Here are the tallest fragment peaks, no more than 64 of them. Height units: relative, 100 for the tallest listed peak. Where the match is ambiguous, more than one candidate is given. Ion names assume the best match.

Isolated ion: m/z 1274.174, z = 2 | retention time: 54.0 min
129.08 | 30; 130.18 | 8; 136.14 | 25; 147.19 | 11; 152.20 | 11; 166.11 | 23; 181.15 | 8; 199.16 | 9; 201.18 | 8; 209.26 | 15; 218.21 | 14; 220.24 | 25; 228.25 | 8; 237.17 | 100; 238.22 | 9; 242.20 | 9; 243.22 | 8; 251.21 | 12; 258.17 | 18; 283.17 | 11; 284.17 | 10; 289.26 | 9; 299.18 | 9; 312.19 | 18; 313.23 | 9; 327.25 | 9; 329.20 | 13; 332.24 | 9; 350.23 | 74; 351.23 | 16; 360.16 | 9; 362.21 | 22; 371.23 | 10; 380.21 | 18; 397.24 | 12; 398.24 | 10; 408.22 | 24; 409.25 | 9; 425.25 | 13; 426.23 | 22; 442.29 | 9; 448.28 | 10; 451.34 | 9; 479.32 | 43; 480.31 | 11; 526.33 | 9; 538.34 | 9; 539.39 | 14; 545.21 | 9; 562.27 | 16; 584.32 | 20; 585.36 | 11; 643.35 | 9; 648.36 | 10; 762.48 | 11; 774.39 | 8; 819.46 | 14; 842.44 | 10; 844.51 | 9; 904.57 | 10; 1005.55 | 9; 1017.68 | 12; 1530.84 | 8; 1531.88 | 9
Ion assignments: 147.19 -> y1, 218.21 -> y2, 448.28 -> y4, 562.27 -> y5, 762.48 -> y7, 819.46 -> y8, 1005.55 -> y9, 1530.84 -> y14, 237.17 -> b2, 350.23 -> b3, 479.32 -> b4, 904.57 -> b8, 1017.68 -> b9, 129.08 -> y1-H2O, 201.18 -> y2-NH3, 329.20 -> y3-H2O, 545.21 -> y5-NH3, 332.24 -> b3-H2O, 209.26 -> a2, 451.34 -> a4, 351.23 -> b3 isotope, 480.31 -> b4 isotope, 1531.88 -> y14 isotope
Peptide candidates:
#1 VHLEPTINLPLSNNWGSINTEAK	fairly confident, 90%
Modifications: none
Elemental formula: C113H179N31O36
Explained intensity: 47%
Protein match: LPS-assembly protein LptD (lptD, Q8XA13)
Order not fixed by the main ion series: V1-H2, P5-N8, P10-N14, S17-I18, T20-E21

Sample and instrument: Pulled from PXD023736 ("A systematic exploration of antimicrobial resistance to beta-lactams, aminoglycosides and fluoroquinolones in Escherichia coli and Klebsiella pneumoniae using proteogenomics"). The material is from Escherichia coli. Overnight Mueller-Hinton II broth cultures pelleted; lysis in deoxycholate buffer with heat and sonication, reduction, alkylation, acetone precipitation, trypsin digestion; nano-LC C18 90-min gradient, Orbitrap Fusion Lumos DDA, HCD with ion trap MS/MS. The sample: material: cell pellet; medium: Mueller-Hinton II broth; time: overnight culture. Digestion protease: trypsin. The peptide ions were fragmented by HCD; the mass spectrometer was Orbitrap Fusion Lumos. Fragment m/z values are accurate only to about 0.5.